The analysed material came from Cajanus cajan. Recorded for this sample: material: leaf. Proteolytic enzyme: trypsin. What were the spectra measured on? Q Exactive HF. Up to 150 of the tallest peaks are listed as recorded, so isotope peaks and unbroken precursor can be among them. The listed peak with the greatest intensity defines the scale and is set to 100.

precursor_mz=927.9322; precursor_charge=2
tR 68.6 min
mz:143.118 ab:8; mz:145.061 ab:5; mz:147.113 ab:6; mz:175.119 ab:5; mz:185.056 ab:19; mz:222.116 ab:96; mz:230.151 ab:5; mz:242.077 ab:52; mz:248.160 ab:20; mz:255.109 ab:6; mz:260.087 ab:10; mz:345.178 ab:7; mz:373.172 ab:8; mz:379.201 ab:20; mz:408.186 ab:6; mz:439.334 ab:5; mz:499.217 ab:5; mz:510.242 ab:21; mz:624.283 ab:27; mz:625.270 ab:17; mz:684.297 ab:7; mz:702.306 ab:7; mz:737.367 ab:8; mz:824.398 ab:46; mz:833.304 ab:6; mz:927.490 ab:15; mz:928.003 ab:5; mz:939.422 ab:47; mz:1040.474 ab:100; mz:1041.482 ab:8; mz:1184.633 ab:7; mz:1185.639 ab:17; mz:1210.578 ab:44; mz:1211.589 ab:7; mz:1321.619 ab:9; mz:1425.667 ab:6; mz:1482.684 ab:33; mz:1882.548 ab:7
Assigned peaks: 147.113: y1 | 248.160: y2 | 379.201: y3 | 510.242: y4 | 625.270: y5 | 939.422: y8 | 1040.474: y9 | 1210.578: y11 | 1425.667: y13 | 1482.684: y14 | 260.087: b3 | 373.172: b4 | 702.306: b8 | 230.151: y2-H2O | 1321.619: y12-NH3 | 185.056: b2-H2O | 242.077: b3-H2O | 499.217: b6-H2O | 684.297: b8-H2O | 345.178: a4 | 145.061: internal-SG | 1041.482: y9 iso1 | 1211.589: y11 iso1
Leading candidate: DSGIGSQGITNSIDMMTK (prob. 0.99)
Modified residues: none; Calculated mass: 1853.8499 Da; Bonds covered: 12 of 17; Stretches of unproven order: D1-G3, S6-Q7, N11-I13